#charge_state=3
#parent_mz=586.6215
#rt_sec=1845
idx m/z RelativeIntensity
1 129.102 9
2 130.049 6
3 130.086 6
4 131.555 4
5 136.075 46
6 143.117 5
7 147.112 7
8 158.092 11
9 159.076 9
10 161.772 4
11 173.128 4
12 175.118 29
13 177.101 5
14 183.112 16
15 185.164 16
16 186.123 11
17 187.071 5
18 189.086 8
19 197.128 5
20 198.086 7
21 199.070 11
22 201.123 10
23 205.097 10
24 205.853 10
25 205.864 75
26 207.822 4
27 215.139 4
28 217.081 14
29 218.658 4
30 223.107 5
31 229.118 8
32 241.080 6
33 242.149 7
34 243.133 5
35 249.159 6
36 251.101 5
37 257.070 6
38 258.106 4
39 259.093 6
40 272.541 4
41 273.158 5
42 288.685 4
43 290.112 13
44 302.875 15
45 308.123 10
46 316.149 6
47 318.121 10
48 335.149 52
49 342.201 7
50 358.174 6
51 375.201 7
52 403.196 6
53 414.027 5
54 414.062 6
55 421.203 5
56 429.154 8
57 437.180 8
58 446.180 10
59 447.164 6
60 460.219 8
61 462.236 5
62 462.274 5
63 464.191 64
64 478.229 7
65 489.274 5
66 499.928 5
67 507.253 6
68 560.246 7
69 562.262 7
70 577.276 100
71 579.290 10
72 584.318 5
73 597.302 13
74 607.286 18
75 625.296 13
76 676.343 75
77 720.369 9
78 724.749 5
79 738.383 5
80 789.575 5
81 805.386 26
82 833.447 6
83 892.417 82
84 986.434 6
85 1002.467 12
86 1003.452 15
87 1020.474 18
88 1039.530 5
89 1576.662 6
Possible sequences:
#1 FGIGSYLQSEVIEC(+57.02)R [99%]
Elemental formula: C77H120N20O25S; Calculated mass: 1756.8454 Da; Mass error: -1.6 ppm; Matched intensity: 66%; Protein: Titin (Ttn, A2ASS6); Position in protein: 31701-31715; Species: Mus musculus; Neutral mass: 1756.843 Da
Fragment ions: 136.075 (imm(Y)), 158.092 (y1-NH3), 175.118 (y1), 177.101 (a2), 189.086 (internal SE-CO), 199.070 (internal SE-H2O), 201.123 (internal EV-CO), 205.097 (b2), 215.139 (internal IE-CO), 217.081 (internal SE), 223.107 (internal SY-CO), 229.118 (internal EV), 242.149 (internal LQ), 243.133 (internal IE), 251.101 (internal SY), 290.112 (internal GSY-H2O), 308.123 (internal GSY), 316.149 (internal SEV), 318.121 (y2-NH3), 335.149 (y2), 342.201 (internal EVI), 375.201 (b4), 403.196 (y6 2+), 446.180 (y3-H2O), 447.164 (y3-NH3), 462.236 (b5), 464.191 (y3), 560.246 (y4-NH3), 577.276 (y4), 597.302 (a6), 607.286 (b6-H2O), 625.296 (b6), 676.343 (y5), 720.369 (b7-H2O), 738.383 (b7), 805.386 (y6), 892.417 (y7), 1002.467 (y8-H2O), 1003.452 (y8-NH3), 1020.474 (y8)

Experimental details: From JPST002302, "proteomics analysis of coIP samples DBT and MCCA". The sample was obtained from Mus musculus. Conditions of this sample: treatment: anti-MCCA antibody pull-down. The protein sample was treated with trypsin for digestion. Fragment spectra were generated by HCD and measured on Q Exactive.